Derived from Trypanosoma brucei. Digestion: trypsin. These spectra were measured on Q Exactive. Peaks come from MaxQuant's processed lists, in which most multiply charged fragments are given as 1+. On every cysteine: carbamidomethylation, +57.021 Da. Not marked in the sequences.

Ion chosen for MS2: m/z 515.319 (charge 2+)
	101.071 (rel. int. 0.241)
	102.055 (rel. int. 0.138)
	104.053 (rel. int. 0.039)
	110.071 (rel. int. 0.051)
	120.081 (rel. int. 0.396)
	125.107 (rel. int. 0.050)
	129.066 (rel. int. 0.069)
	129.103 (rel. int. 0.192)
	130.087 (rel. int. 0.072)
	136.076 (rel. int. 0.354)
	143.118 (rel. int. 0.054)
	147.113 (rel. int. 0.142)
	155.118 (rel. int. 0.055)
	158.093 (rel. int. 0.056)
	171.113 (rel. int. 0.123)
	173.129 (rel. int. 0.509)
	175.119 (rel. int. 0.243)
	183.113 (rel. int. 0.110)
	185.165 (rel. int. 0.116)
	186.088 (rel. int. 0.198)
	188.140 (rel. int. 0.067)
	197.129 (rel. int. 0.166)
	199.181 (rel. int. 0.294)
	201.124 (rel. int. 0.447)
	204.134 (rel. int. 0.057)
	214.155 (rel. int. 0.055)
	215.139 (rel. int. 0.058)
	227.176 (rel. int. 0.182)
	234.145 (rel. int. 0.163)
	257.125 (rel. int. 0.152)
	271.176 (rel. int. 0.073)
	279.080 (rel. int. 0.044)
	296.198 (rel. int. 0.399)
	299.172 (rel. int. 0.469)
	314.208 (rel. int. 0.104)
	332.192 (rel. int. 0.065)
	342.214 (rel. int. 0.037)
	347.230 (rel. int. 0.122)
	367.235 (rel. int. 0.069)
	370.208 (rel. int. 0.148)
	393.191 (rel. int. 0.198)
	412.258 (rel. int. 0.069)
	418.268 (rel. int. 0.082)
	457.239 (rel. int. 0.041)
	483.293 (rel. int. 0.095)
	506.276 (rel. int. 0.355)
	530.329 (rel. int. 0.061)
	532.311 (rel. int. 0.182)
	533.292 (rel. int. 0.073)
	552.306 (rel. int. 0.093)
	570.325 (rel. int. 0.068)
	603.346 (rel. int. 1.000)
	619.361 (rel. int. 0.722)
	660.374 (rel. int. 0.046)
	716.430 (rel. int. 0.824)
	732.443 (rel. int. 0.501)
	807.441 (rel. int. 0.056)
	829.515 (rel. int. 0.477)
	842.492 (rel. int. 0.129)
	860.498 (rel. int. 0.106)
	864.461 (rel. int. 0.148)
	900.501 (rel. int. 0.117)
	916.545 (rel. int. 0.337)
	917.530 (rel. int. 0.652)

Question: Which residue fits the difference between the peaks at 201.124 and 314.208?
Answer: A gap of 113.084 fits leucine or isoleucine (L/I), residue mass 113.084.

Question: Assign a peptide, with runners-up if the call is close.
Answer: LSLLANALSK (99%)

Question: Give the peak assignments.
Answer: {"y1-H2O": 129.10, "y1-NH3": 130.09, "y1": 147.11, "a2": 173.13, "b2-H2O": 183.11, "b2": 201.12, "y2": 234.15, "int ANA": 257.13, "b3-H2O": 296.20, "int LAN": 299.17, "b3": 314.21, "y3": 347.23, "int LANA": 370.21, "int LLAN": 412.26, "y4": 418.27, "y5": 532.31, "y6": 603.35, "y7": 716.43, "y8": 829.52, "y9": 916.55}

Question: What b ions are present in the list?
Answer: b2 and b3.

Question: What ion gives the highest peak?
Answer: You are looking at y6 at m/z 603.346, which corresponds to the last 6 residues (ANALSK), charge 1+.

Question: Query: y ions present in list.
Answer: y1, y2, y3, y4, y5, y6, y7, y8 and y9.